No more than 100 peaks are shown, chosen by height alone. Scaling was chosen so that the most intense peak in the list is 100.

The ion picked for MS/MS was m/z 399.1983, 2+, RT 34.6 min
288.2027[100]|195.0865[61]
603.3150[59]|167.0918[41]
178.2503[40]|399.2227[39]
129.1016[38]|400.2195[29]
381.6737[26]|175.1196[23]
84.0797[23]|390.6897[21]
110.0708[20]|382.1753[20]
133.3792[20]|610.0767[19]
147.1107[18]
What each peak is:
175.1196,y1 +R
288.2027,y2 +L
603.3150,y5 +AED
195.0865,b2 +GH
167.0918,a2
390.6897,prec-NH3²⁺
110.0708,imm(H)
Match: GHAEDLR - 95%
PTMs: none
Calculated monoisotopic mass: 796.3828 Da
Precursor mass error: -0.9 ppm
Cleavages seen: 3 of 6
Neutral mass: 796.382 Da
Order not fixed by the main ion series: G1-H2, A3-D5

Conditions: Yeast (Saccharomyces cerevisiae) strains expressing HA-tagged Tom40 or a Tom40-18 variant were compared with a pdr5-deletion strain carrying the empty p426-ADH vector, four replicates each. The design likely probes proteins associated with the mitochondrial outer membrane translocase Tom40. Conditions of this sample: organism: Saccharomyces cerevisiae. Digestion was done with trypsin. Fragmentation was done with HCD.